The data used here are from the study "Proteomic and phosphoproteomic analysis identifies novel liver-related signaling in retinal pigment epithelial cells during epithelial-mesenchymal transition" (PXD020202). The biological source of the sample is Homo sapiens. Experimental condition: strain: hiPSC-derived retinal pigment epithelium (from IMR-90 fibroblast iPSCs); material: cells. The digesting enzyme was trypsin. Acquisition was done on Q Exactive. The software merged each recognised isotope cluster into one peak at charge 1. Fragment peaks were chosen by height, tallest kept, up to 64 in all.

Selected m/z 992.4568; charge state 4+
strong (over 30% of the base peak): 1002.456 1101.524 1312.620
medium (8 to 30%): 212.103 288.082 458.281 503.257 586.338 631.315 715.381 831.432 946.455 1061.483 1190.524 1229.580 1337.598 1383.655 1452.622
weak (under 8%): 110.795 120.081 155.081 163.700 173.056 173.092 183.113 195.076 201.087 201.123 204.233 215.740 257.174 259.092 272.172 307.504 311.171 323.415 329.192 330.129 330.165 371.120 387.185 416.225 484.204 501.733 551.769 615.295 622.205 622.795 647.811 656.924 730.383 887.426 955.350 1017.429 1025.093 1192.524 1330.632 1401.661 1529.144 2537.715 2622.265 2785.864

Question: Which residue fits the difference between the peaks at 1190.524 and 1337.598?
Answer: Spacing 147.074 -> phenylalanine (F), residue mass 147.068.

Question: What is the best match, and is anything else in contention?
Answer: [TMT6plex]-LDQEGDDVQTAAEEVLADGDTLDFEDDTVQSSGPR (99%)

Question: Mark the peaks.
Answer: 120.081 (immonium F) | 155.081 (int. GP) | 173.056 (int. GD) | 173.092 (int. TA) | 183.113 (int. TV-18) | 201.087 (int. AE) | 201.123 (int. TV) | 259.092 (int. EE) | 272.172 (y2) | 288.082 (int. GDD) | 329.192 (y3) | 330.129 (int. DDV) | 330.165 (int. DTL) | 387.185 (int. GDTL) | 416.225 (y4) | 458.281 (b2) | 503.257 (y5) | 586.338 (b3) | 631.315 (y6) | 715.381 (b4) | 730.383 (y7) | 831.432 (y8) | 887.426 (b6) | 946.455 (y9) | 1002.456 (b7) | 1061.483 (y10) | 1101.524 (b8) | 1190.524 (y11) | 1229.580 (b9) | 1312.620 (b10-18) | 1330.632 (b10) | 1337.598 (y12) | 1383.655 (b11-18) | 1401.661 (b11) | 1452.622 (y13)